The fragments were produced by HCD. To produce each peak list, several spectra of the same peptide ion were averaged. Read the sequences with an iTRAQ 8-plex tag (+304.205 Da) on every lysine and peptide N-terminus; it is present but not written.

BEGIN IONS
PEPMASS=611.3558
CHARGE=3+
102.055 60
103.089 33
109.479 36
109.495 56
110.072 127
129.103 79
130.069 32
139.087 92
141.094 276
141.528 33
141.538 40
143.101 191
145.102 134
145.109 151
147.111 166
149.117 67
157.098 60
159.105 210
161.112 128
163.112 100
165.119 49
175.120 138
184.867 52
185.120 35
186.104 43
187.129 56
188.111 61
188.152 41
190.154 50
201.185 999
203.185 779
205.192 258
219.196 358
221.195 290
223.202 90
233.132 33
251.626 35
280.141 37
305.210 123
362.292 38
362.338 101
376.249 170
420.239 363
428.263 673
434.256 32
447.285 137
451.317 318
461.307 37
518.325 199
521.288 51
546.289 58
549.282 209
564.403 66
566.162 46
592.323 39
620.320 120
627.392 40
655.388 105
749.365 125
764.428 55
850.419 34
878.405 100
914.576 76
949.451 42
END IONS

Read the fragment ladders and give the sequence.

From precursor m/z 611.3558 and charge 3+, the neutral mass comes to 1831.046 Da.

b series from the N-terminal end, starting value H+ (1.007):
b1 420.239: +419.232 = D with the terminal +304.21
b2 549.282: +129.043 = E
b3 620.320: +71.038 = A
b4 749.365: +129.045 = E
b5 878.405: +129.040 = E
b6 949.451: +71.046 = A
Subtracting water and the last b ion from MH+: 864.59 = tentatively K(+304.21) + K(+304.21)

Putting the steps together: DEAEEA(864.59 Da). This is not a full sequence.

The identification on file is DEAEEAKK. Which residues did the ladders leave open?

The gap of 864.59 is K(itraq8)K(itraq8), calculated 864.601.
Its calculated mass is 1831.046 Da, and the precursor gives 1831.046.

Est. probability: 0.99
Assigned peaks: 102.055 = imm E; 305.210 = whole tag; 420.239 = b1; 451.317 = y1; 521.288 = a2; 549.282 = b2; 592.323 = a3; 620.320 = b3; 749.365 = b4; 850.419 = a5; 878.405 = b5; 949.451 = b6